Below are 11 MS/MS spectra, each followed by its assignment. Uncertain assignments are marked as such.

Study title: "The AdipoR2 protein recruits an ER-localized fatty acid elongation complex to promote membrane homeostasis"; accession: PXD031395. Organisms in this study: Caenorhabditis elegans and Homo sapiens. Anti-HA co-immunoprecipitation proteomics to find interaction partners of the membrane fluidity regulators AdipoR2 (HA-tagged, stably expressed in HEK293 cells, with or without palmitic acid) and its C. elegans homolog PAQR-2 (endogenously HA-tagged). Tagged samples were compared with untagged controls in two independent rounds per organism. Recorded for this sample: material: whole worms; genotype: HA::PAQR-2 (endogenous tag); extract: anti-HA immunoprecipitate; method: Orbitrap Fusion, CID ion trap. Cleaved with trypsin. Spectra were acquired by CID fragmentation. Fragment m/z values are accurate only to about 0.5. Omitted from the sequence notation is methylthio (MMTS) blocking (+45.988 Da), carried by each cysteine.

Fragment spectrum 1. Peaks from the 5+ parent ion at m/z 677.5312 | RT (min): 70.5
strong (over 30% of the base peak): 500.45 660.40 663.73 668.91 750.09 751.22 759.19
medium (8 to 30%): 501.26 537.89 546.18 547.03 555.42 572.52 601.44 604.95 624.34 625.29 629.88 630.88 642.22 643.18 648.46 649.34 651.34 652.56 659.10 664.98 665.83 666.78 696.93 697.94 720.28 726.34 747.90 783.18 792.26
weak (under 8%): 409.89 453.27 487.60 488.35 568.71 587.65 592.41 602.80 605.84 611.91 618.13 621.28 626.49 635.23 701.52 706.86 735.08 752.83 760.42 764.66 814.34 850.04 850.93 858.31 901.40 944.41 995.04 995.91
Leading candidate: QSSGLYSLSSVVSVTSSSQPVTCNVAHPATNTK picked at isotope +1
Chance of being right: 0.90
Could also be: nothing close
Elemental formula: C141H232N40O52S2
Matched intensity: 27%
Bonds covered: 5 of 32
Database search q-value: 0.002
Fragment annotation: 750.09 (y(14)^2) | 944.41 (y(18)^2) | 995.04 (y(19)^2) | 663.73 (y(19)^3) | 696.93 (y(20)^3) | 759.19 (y(22)^3) | 601.44 (y(11)^2 or y(17)^3)

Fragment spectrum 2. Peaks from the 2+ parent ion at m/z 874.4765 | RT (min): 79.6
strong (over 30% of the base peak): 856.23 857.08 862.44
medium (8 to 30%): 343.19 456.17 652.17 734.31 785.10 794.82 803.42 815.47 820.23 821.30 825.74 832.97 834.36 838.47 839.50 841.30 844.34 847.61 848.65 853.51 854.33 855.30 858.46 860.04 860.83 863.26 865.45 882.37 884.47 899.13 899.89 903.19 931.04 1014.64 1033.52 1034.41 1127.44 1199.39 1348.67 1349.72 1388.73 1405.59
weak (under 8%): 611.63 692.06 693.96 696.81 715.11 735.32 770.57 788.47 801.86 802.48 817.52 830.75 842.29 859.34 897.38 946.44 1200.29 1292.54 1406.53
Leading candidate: SVNVSDISLVDYIPVK
Chance of being right: 0.85
Could also be: none of these, probability 0.15
Elemental formula: C79H130N18O26
Precursor mass error: -1.1 ppm
Matched intensity: 23%
Bonds covered: 6 of 15
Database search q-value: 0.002
Protein match: Small ribosomal subunit protein uS7 (rps-5, P49041)
Organism: Caenorhabditis elegans
Fragment annotation: 343.19 (y(3)) | 456.17 (y(4)) | 734.31 (y(6)) | 946.44 (y(8)) | 1033.52 (y(9)) | 1348.67 (y(12)) | 802.48 (b(8)) | 1292.54 (b(12)) | 1405.59 (b(13)) | 815.47 (y(7)-18) | 897.38 (b(9)-18) | 1388.73 (b(13)-17) | 865.45 (precursor-18^2) | 735.32 (y(6) iso1) | 1034.41 (y(9) iso1) | 1349.72 (y(12) iso1) | 1406.53 (b(13) iso1)

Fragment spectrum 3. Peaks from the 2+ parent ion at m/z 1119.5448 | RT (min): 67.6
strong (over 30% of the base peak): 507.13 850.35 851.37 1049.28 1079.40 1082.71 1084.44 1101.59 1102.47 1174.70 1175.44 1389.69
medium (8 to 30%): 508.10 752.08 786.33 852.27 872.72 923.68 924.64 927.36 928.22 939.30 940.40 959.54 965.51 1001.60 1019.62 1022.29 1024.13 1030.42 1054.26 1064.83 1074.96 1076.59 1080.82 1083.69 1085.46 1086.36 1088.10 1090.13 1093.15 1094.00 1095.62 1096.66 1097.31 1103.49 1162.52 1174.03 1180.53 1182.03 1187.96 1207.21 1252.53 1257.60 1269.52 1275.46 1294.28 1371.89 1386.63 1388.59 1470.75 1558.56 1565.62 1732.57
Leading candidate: not identified

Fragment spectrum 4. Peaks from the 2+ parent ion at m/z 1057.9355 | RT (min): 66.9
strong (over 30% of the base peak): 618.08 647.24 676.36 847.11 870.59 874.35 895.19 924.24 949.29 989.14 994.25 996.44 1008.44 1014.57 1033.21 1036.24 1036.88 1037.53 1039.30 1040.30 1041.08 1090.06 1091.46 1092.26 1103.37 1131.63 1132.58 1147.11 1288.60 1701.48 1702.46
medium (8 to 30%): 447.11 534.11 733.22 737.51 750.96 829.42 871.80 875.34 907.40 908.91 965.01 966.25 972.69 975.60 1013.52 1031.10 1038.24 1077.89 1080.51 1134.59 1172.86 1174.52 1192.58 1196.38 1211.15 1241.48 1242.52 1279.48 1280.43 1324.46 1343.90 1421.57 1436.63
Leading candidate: AGWVGTDCSTPVCQN[+0.9840]GGIEK
Chance of being right: 0.75
Could also be: none of these, probability 0.25
Fragment annotation: 618.08 (y(6)) | 895.19 (y(8)) | 994.25 (y(9)) | 1091.46 (y(10)) | 1192.58 (y(11)) | 1279.48 (y(12)) | 1701.48 (y(16)) | 1103.37 (b(11)-18) | 1280.43 (y(12) iso1) | 1702.46 (y(16) iso1)

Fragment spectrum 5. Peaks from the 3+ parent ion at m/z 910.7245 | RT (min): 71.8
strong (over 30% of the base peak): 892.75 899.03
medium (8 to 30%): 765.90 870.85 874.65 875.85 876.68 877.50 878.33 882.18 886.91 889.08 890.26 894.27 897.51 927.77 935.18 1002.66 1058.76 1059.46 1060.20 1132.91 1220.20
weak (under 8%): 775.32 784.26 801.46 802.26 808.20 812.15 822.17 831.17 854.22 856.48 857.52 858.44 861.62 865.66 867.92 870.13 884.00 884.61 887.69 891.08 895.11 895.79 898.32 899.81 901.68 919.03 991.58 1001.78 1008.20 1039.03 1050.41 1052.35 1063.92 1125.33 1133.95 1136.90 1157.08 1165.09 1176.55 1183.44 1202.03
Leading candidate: QYSSFNCGPGIN[+0.9840]TLEHEGLSCPQR
Chance of being right: 0.25
Could also be: QYSSFNCGPGINTLEHEGLSCPQR picked at isotope +1, probability 0.05; none of these, probability 0.70
Fragment annotation (top candidate): 935.18 (y(8)) | 765.90 (y(13)^2) | 899.03 (y(16)^2) | 927.77 (y(17)^2) | 1002.66 (y(18)^2) | 1059.46 (y(19)^2) | 1132.91 (y(20)^2) | 1220.20 (y(22)^2)

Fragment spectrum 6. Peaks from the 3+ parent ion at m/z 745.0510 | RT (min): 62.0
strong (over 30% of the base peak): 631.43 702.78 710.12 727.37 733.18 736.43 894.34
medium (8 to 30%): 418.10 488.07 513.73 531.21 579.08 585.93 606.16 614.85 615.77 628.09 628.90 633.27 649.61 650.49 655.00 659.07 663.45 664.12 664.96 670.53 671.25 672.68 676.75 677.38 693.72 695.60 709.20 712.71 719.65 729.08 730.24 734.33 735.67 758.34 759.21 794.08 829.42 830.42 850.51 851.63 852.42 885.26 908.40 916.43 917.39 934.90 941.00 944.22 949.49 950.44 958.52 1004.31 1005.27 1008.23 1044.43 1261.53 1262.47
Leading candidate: not identified

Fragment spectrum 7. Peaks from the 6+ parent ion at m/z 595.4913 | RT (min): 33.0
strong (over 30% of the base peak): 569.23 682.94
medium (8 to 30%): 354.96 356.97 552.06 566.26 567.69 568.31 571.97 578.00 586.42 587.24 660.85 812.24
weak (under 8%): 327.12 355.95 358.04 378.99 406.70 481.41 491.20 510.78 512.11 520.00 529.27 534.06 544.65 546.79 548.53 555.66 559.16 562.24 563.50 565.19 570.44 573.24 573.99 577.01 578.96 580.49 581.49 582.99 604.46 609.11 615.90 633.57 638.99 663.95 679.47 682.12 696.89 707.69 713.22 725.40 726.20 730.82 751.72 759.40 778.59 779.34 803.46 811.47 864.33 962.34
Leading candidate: SAPAKEESKPAPAKEDSKPAVTAAAPPKPVSGDIPK picked at isotope +1
Chance of being right: 0.90
Could also be: nothing close
Elemental formula: C157H260N42O52
Matched intensity: 22%
Bonds covered: 5 of 35
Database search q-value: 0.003
Protein match: Dihydrolipoyllysine-residue succinyltransferase component of 2-oxoglutarate dehydrogenase complex, mitochondrial (dlst-1, O45148)
Organism: Caenorhabditis elegans
Fragment annotation: 356.97 (y(3)) | 812.24 (y(8)) | 567.69 (y(11)^2) | 682.94 (y(21)^3) | 713.22 (b(7))

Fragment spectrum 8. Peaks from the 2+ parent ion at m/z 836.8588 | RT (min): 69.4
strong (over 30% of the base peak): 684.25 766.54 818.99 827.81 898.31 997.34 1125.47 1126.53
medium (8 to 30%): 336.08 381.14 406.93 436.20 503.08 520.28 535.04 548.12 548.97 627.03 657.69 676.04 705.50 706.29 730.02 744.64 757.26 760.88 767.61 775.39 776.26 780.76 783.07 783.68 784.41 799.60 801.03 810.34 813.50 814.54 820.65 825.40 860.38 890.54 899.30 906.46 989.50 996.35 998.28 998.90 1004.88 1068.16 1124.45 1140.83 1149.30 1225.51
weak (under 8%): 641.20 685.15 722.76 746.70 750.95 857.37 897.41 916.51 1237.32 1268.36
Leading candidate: LCEGVGAVN[+0.9840]VCVSSSR
Chance of being right: 0.98
Could also be: nothing close
Elemental formula: C65H113N19O24S4
Precursor mass error: -3.5 ppm
Matched intensity: 43%
Bonds covered: 7 of 15
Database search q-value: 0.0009
Fragment annotation: 436.20 (y(4)) | 684.25 (y(6)) | 783.07 (y(7)) | 898.31 (y(8)) | 997.34 (y(9)) | 1125.47 (y(11)) | 641.20 (y(13)^2) | 548.12 (b(5)) | 676.04 (b(7)) | 775.39 (b(8)) | 989.50 (b(10)) | 1237.32 (b(12)) | 757.26 (b(8)-18) | 520.28 (a(5)) | 535.04 (y(5) or y(10)^2) | 827.81 (precursor-18^2) | 685.15 (y(6) iso1) | 776.26 (b(8) iso1) | 899.30 (y(8) iso1) | 998.28 (y(9) iso1) | 1126.53 (y(11) iso1)

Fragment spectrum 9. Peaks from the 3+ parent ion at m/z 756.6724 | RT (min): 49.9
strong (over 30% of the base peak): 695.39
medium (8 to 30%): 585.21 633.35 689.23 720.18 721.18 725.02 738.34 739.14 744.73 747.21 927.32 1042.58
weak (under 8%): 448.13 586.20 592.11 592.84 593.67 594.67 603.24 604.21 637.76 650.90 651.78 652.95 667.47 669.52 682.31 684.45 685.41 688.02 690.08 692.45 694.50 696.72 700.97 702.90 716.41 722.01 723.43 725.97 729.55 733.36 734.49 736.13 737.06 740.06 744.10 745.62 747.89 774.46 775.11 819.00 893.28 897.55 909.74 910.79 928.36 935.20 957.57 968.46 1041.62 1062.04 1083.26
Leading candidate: ALPASQSHSSFACDVSNADSVK picked at isotope +1
Chance of being right: 0.35
Could also be: none of these, probability 0.65
Fragment annotation: 448.13 (y(4)) | 633.35 (y(6)) | 720.18 (y(7)) | 1083.26 (y(10)) | 738.34 (y(14)^2) | 725.02 (b(14)^2) | 721.18 (y(7) iso1)

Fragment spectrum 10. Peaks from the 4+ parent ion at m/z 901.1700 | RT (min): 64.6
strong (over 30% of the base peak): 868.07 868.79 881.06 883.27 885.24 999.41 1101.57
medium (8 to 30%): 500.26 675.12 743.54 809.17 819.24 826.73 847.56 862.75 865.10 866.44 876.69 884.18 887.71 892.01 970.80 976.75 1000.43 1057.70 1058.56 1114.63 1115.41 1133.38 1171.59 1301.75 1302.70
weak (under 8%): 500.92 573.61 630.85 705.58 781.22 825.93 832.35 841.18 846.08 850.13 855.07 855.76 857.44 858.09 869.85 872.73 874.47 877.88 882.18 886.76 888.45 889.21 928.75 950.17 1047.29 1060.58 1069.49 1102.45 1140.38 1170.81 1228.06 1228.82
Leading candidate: unknown

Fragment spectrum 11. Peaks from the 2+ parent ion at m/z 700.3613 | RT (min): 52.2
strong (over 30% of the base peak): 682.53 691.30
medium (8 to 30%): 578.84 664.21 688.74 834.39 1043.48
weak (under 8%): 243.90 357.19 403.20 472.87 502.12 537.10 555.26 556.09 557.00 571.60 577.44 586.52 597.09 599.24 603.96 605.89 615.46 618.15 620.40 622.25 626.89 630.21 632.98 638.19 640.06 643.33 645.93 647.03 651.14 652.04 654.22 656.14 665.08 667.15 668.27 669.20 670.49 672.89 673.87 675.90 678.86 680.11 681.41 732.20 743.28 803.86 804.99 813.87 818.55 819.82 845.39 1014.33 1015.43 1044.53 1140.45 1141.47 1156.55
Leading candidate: NELN[+0.9840]GQLQVLDR
Chance of being right: 0.95
Could also be: NELNGQ[+0.9840]LQVLDR, probability 0.05
Elemental formula: C58H98N18O22
Precursor mass error: -1.6 ppm
Matched intensity: 26%
Bonds covered: 6 of 11
Protein match: Probable elongation factor 1-gamma (eef-1G, P54412)
Organism: Caenorhabditis elegans
Fragment annotation (top candidate): 403.20 (y(3)) | 502.12 (y(4)) | 630.21 (y(5)) | 743.28 (y(6)) | 1043.48 (y(9)) | 1156.55 (y(10)) | 578.84 (y(10)^2) | 243.90 (b(2)) | 357.19 (b(3)) | 691.30 (precursor-18^2) | 1044.53 (y(9) iso1)